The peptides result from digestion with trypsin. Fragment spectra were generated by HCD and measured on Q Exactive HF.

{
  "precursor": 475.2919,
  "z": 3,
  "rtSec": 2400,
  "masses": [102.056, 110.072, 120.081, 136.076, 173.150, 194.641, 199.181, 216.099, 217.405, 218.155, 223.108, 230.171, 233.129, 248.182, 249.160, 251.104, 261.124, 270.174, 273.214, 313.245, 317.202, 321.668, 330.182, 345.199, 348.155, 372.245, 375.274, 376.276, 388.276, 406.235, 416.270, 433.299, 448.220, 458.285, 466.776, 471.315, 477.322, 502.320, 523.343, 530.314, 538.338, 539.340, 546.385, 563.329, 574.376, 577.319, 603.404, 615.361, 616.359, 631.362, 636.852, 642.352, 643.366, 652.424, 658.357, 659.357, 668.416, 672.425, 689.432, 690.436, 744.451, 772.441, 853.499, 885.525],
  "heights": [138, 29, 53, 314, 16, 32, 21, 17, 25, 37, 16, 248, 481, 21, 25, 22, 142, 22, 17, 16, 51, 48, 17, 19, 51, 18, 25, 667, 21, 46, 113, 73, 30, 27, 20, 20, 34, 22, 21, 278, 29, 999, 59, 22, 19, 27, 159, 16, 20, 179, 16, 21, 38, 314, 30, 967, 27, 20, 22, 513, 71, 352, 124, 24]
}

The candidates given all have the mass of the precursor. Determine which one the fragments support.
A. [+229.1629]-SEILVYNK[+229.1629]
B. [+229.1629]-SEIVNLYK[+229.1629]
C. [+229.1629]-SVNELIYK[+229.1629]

The peptide is [+229.1629]-SVNELIYK[+229.1629] (C). The counts of b and y ions that match are 3 for A, 7 for B and 10 for C.

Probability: 0.99
Fragment ions: 539.340 (y(2)), 659.357 (b(4)), 376.276 (y(1)), 772.441 (b(5)), 136.076 (Imm-Y), 652.424 (y(3)), 530.314 (b(3)), 230.171 (intact tag), 631.362 (a(4)), 102.056 (Imm-E), 416.270 (b(2)), 744.451 (a(5)), 317.202 (b(1)), 885.525 (b(6)), 502.320 (a(3)), 270.174 (y(2) 2+), 388.276 (a(2))